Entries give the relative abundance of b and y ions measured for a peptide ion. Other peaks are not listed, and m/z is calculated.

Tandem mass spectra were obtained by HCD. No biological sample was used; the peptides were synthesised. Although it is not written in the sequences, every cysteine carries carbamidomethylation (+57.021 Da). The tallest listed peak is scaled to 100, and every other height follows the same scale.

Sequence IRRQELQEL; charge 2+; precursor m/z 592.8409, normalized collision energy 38
132.102	9	y1
261.145	1	y2
270.192	1	b2
277.680	1	b4++
342.201	21	b5++
389.203	1	y3
398.743	8	b6++
426.294	2	b3
462.772	11	b7++
527.294	10	b8++
536.299	100	y8++
554.352	1	b4
683.395	2	b5
796.479	4	b6
915.489	4	y7

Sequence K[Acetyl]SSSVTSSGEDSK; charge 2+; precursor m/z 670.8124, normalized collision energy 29
147.113	4	y1
234.145	18	y2
258.145	68	b2
345.177	30	b3
349.172	9	y3
432.209	8	b4
478.214	4	y4
531.277	8	b5
535.236	14	y5
622.268	20	y6
632.325	3	b6
709.300	39	y7
810.348	100	y8
909.416	33	y9
992.453	1	b10
996.448	43	y10
1083.480	98	y11
1107.480	3	b11
1170.512	46	y12

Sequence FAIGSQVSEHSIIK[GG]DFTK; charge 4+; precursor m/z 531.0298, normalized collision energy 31
147.113	33	y1
219.113	70	b2
248.160	13	y2
332.197	11	b3
389.218	4	b4
395.229	13	y3
433.243	7	y6++
476.250	6	b5
510.256	24	y4
533.301	5	y8++
578.300	6	y14+++
601.830	39	y9++
604.309	19	b6
635.002	7	y16+++
666.351	15	y10++
703.377	5	b7
709.867	100	y11++
752.394	38	y5
759.402	79	y12++
823.431	12	y13++
865.478	23	y6
866.947	23	y14++
895.458	87	y15++
978.562	8	y7
1065.594	16	y8
1202.653	8	y9

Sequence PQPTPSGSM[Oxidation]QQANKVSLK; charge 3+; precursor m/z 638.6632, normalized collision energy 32
147.113	21	y1
226.119	100	b2
260.197	8	y2
347.229	24	y3
424.219	6	b4
446.297	10	y4
574.392	3	y5
688.435	3	y6
697.359	5	y13++
745.885	82	y14++
752.357	3	b8
759.472	7	y7
784.380	2	b15++
796.409	10	y15++
844.935	54	y16++
887.531	3	y8
1162.625	2	y10
1306.678	4	y12
1490.763	4	y14

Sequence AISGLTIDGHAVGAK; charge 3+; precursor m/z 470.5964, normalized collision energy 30
147.113	12	y1
185.128	46	b2
218.150	4	y2
272.160	12	b3
275.171	23	y3
291.672	2	y6++
320.182	5	y7++
329.182	3	b4
374.240	13	y4
377.696	8	y8++
434.238	16	y9++
445.277	15	y5
484.762	52	y10++
541.304	15	y11++
569.814	19	y12++
582.336	9	y6
613.330	77	y13++
639.357	38	y7
754.384	100	y8
867.468	54	y9
968.516	50	y10
1081.600	2	y11

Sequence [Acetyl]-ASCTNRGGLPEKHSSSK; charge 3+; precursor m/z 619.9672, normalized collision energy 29
147.113	11	y1
201.087	5	b2
234.145	12	y2
273.138	5	y5++
337.185	5	y6++
366.658	4	b6++
395.169	7	b7++
408.209	9	y4
450.233	100	y8++
535.285	8	y10++
545.268	26	y5
673.363	10	y6
698.868	8	y13++
749.392	30	y14++
802.405	7	y7
812.878	11	b15++
829.407	29	y15++
846.352	41	b8
856.394	12	b16++
872.923	45	y16++
899.458	56	y8
959.436	61	b9
1185.532	7	b11